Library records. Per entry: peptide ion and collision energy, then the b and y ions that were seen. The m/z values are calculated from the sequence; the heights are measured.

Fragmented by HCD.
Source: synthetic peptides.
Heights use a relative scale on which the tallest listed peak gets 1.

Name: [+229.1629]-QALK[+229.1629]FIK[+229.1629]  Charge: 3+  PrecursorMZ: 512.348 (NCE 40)
1177.807 0.080 (y6)
1159.760 0.020 (b6)
1106.770 0.030 (y5)
1046.676 0.070 (b5)
993.686 0.120 (y4)
899.608 0.050 (b4)
636.428 0.850 (y3)
589.407 0.950 (y6(2+))
580.384 0.240 (b6(2+))
553.889 0.340 (y5(2+))
542.350 0.460 (b3)
523.842 0.430 (b5(2+))
497.347 0.270 (y4(2+))
489.360 0.590 (y2)
450.308 0.460 (b4(2+))
429.266 0.730 (b2)
376.276 1.000 (y1)
358.229 0.990 (b1)
120.081 0.070 (Imm-F)

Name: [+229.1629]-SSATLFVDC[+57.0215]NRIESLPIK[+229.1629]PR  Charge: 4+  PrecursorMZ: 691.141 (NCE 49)
1281.809 0.040 (y9)
1168.725 0.100 (y8)
1050.567 0.070 (b8)
1039.682 0.120 (y7)
952.651 0.060 (y6)
935.540 0.040 (b7)
905.454 0.060 (b14(2+))
856.496 0.040 (y12(2+))
839.566 0.270 (y5)
836.472 0.160 (b6)
742.514 0.030 (y4)
689.403 0.530 (b5)
629.430 0.060 (y3)
576.319 1.000 (b4)
475.271 0.680 (b3)
420.287 0.090 (y5(2+))
404.234 0.460 (b2)
390.247 0.040 (y8(3+))
317.202 0.260 (b1)
315.218 0.030 (y3(2+))
272.172 0.340 (y2)
248.176 0.620 (y4(3+))
175.119 0.490 (y1)

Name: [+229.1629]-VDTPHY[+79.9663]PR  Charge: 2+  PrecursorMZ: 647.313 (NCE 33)
1022.455 0.150 (b6)
965.388 0.160 (y7)
850.361 0.550 (y6)
779.425 0.150 (b5)
749.313 0.360 (y5)
652.260 0.060 (y4)
560.257 0.020 (b7(2+))
545.313 0.240 (b3)
515.201 0.100 (y3)
511.731 0.210 (b6(2+))
444.266 1.000 (b2)
390.216 0.090 (b5(2+))
329.239 0.230 (b1)
272.172 0.290 (y2)
175.119 0.230 (y1)

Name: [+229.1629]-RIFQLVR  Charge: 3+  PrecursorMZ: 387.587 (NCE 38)
887.566 0.020 (b5)
775.482 0.110 (y6)
774.482 0.070 (b4)
662.398 0.170 (y5)
646.424 0.070 (b3)
515.330 0.280 (y4)
493.821 0.080 (b6(2+))
444.287 0.210 (b5(2+))
388.245 0.480 (y6(2+))
387.745 0.810 (b4(2+))
387.271 0.600 (y3)
386.271 0.080 (b1)
323.716 0.120 (b3(2+))
274.187 0.340 (y2)
258.169 0.020 (y4(2+))
250.181 0.020 (b2(2+))
194.139 0.060 (y3(2+))
193.639 0.310 (b1(2+))
175.119 1.000 (y1)

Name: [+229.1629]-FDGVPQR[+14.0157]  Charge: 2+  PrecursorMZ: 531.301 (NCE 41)
685.363 0.050 (y6)
648.355 0.270 (b4)
570.336 0.370 (y5)
549.287 0.380 (b3)
492.266 0.230 (b2)
414.246 0.130 (y3)
377.239 0.110 (b1)
189.135 1.000 (y1)

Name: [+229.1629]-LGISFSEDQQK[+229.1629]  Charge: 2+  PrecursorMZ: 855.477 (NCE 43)
1206.620 0.060 (b9)
1197.595 0.060 (y8)
1078.562 0.230 (b8)
963.535 0.130 (b7)
876.462 0.080 (y5)
834.492 0.110 (b6)
747.420 0.180 (y4)
632.393 0.280 (y3)
600.392 0.350 (b4)
513.360 0.380 (b3)
504.334 0.200 (y2)
400.276 1.000 (b2)
376.276 0.510 (y1)
343.254 0.540 (b1)

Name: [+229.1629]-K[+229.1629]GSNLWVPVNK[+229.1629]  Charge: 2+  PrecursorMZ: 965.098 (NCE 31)
1553.920 0.040 (b10)
1439.877 0.060 (b9)
1342.768 0.070 (y10)
1243.756 0.750 (b7)
1198.715 0.020 (y8)
1144.688 0.320 (b6)
1084.672 0.020 (y7)
971.588 0.100 (y6)
958.609 0.110 (b5)
845.525 0.060 (b4)
785.508 0.150 (y5)
777.464 0.020 (b10(2+))
731.482 0.020 (b3)
720.442 0.020 (b9(2+))
686.440 1.000 (y4)
670.908 0.010 (b8(2+))
644.450 0.020 (b2)
622.382 0.130 (b7(2+))
587.428 0.100 (b1)
572.848 0.070 (b6(2+))
490.319 0.140 (y2)
479.808 0.030 (b5(2+))
376.276 0.110 (y1)

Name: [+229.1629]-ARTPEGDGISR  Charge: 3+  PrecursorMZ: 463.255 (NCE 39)
1013.521 0.070 (b8)
931.448 0.040 (y9)
830.400 0.350 (y8)
733.348 0.220 (y7)
607.322 0.280 (b10(2+))
604.305 0.580 (y6)
563.806 0.290 (b9(2+))
547.283 0.120 (y5)
507.264 0.690 (b8(2+))
478.754 0.900 (b7(2+))
432.257 1.000 (y4)
421.240 0.040 (b6(2+))
415.704 0.130 (y8(2+))
392.729 0.180 (b5(2+))
375.235 0.050 (y3)
301.207 0.070 (b1)
279.682 0.100 (b3(2+))
262.151 0.150 (y2)
229.158 0.340 (b2(2+))
175.119 0.560 (y1)

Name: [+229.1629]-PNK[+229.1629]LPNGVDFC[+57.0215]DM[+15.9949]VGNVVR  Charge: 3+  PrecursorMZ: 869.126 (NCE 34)
1212.550 0.071 (y10)
981.995 0.071 (b13(2+))
911.608 0.214 (b4)
908.477 0.500 (b12(2+))
850.963 0.143 (b11(2+))
798.524 0.071 (b3)
790.424 0.143 (y7)
770.948 0.143 (b10(2+))
697.414 1.000 (b9(2+))
643.389 0.143 (y6)
639.900 0.286 (b8(2+))
590.366 0.357 (b7(2+))
561.855 0.286 (b6(2+))
544.320 0.214 (y5)
456.308 0.929 (b4(2+))
399.766 0.357 (b3(2+))
175.119 0.286 (y1)

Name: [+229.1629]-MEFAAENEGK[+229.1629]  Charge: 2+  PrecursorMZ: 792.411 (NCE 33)
1223.611 0.480 (y9)
1208.546 0.120 (b9)
1151.524 0.380 (b8)
1094.568 0.570 (y8)
1022.481 0.300 (b7)
947.500 0.540 (y7)
908.439 0.560 (b6)
876.462 0.580 (y6)
805.425 0.460 (y5)
779.396 0.540 (b5)
708.359 0.690 (b4)
676.383 0.590 (y4)
637.322 0.590 (b3)
562.340 0.240 (y3)
490.253 1.000 (b2)
433.297 0.880 (y2)
376.276 0.260 (y1)
361.211 0.550 (b1)

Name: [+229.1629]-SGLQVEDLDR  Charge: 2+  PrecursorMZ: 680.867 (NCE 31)
1186.615 0.680 (b9)
1071.588 0.090 (b8)
1044.532 0.170 (y9)
987.511 0.030 (y8)
958.504 1.000 (b7)
874.427 0.070 (y7)
843.477 0.280 (b6)
746.368 0.090 (y6)
714.435 0.190 (b5)
647.299 0.050 (y5)
615.366 0.340 (b4)
518.257 0.250 (y4)
487.308 0.170 (b3)
403.230 0.950 (y3)
374.224 0.060 (b2)
317.202 0.140 (b1)
290.146 0.020 (y2)
175.119 0.900 (y1)

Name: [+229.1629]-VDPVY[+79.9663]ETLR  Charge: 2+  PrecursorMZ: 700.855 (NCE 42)
1226.591 0.010 (b8)
1072.471 0.030 (y8)
1012.459 0.030 (b6)
957.444 0.470 (y7)
883.416 0.050 (b5)
761.323 0.020 (y5)
640.387 0.260 (b4)
541.318 0.120 (b3)
518.293 0.030 (y4)
444.266 1.000 (b2)
389.251 0.150 (y3)
329.239 0.240 (b1)
288.203 0.140 (y2)
175.119 0.590 (y1)

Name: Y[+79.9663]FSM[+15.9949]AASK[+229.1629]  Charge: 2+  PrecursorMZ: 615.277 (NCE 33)
839.449 0.160 (y6)
767.247 0.030 (b6)
752.417 0.140 (y5)
696.210 0.060 (b5)
625.173 0.040 (b4)
605.382 1.000 (y4)
534.345 0.880 (y3)
493.763 0.020 (y7(2+))
478.137 0.190 (b3)
463.308 0.920 (y2)
420.228 0.160 (y6(2+))
391.105 0.240 (b2)
376.712 0.090 (y5(2+))
376.276 0.320 (y1)